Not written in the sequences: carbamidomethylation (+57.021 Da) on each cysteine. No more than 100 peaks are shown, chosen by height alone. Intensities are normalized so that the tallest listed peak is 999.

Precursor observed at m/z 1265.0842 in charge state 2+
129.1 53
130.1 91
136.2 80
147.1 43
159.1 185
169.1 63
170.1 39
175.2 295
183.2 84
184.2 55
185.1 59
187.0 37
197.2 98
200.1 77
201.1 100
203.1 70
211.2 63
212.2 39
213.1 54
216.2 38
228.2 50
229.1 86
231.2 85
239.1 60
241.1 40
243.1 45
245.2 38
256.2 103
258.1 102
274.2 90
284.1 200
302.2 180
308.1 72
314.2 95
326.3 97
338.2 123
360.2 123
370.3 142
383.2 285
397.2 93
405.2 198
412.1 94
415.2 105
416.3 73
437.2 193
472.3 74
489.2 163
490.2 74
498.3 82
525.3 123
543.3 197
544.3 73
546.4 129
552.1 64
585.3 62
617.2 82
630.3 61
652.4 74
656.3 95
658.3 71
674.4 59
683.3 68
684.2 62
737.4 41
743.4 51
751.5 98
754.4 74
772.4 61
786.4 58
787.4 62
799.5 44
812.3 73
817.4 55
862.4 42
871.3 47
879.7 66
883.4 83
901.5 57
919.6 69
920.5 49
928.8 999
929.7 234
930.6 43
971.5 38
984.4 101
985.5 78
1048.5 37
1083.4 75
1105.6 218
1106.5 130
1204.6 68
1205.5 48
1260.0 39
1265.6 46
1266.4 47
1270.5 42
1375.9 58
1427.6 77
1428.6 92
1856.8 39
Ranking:
1. WPVYEQSLVGTWVTAEMDMMR 99%
Formula: C113H169N27O33S3
Precursor error: +0.0 ppm
Matched intensity: 21%
Cleavages seen: 12 of 20
Residues whose order the peaks leave open: W1-P2, E5-V9, G10-W12
Annotated peaks: y1 175.2; y3 437.2; y4 552.1; y5 683.3; y6 812.3; y7 883.4; y8 984.4; y9 1083.4; y12 1427.6; b2 284.1; b3 383.2; b4 546.4; b6-NH3 786.4; b12-H2O 1428.6; a2 256.2; a7 862.4; imm Y 136.2

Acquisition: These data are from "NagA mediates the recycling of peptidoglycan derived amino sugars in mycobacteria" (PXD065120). This one is from Mycolicibacterium smegmatis. Conditions of this sample: material: whole cells; medium: Middlebrook 7H9; time: mid-exponential phase (OD600 0.8); genotype: wild type. The proteins were cleaved with trypsin. Measurements were performed with Orbitrap Fusion as the instrument. The fragment scans are low resolution (about ±0.5 m/z).